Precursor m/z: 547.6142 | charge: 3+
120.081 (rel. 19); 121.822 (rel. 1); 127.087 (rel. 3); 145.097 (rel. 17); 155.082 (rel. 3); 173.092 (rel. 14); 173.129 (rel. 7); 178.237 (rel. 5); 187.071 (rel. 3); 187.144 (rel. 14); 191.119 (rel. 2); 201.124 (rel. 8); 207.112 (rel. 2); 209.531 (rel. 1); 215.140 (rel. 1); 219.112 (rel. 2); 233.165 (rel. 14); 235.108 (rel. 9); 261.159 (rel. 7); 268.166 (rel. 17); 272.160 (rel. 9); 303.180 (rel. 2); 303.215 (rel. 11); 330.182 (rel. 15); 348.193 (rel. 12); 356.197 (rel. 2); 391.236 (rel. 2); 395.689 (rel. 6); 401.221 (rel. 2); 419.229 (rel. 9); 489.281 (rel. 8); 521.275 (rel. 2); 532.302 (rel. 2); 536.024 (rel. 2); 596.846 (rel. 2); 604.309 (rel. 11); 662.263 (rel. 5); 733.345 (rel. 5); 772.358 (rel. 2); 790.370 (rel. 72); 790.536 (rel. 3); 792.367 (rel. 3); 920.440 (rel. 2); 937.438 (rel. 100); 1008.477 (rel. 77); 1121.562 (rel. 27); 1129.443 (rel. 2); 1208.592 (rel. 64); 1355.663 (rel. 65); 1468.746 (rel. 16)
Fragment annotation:
  303.215 y2 +RK
  489.281 y4 +AD
  604.309 y5 +D
  733.345 y6 +E
  790.370 y7 +G
  395.689 y7^2+
  937.438 y8 +F
  1008.477 y9 +A
  1121.562 y10 +L
  1208.592 y11 +S
  1355.663 y12 +F
  1468.746 y13 +I
  173.092 b2 +AT
  772.358 y7-H2O
  155.082 b2-H2O
  268.166 b3-H2O
  145.097 a2
  173.129 internal-SL-CO
  187.071 internal-GE
  187.144 internal-TI-CO
  191.119 internal-AF-CO
  201.124 internal-SL
  207.112 internal-FS-CO
  215.140 internal-TI
  219.112 internal-AF
  233.165 internal-IF-CO
  235.108 internal-FS
  261.159 internal-IF
  272.160 internal-SLA
  330.182 internal-IFS-H2O
  348.193 internal-IFS
  419.229 internal-FSLA
  120.081 immonium F
Ranked matches:
1. ATIFSLAFGEDADRK	99%
PTMs: none; Calculated monoisotopic mass: 1639.8206 Da; Error: +0.1 ppm; Bond coverage: 11 of 14; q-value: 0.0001; Source protein: Inter-alpha-trypsin inhibitor heavy chain H4-like isoform X1 (LOC113492781, A0A7E5VDC6); Position in protein: 540-554; Organism: Trichoplusia ni; Measured neutral mass: 1639.821 Da; Order taken from the database: A1-T2, A12-D13, R14-K15

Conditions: The study's record names Spodoptera frugiperda and Trichoplusia ni. Sample details: strain: High Five; material: cells; extract: tryptic peptides, high pH reversed-phase prefractionated; method: MaxQuant Andromeda peak list, HCD FTMS. The protease here was trypsin. Charge deconvolution was applied to those fragments whose charge was readable.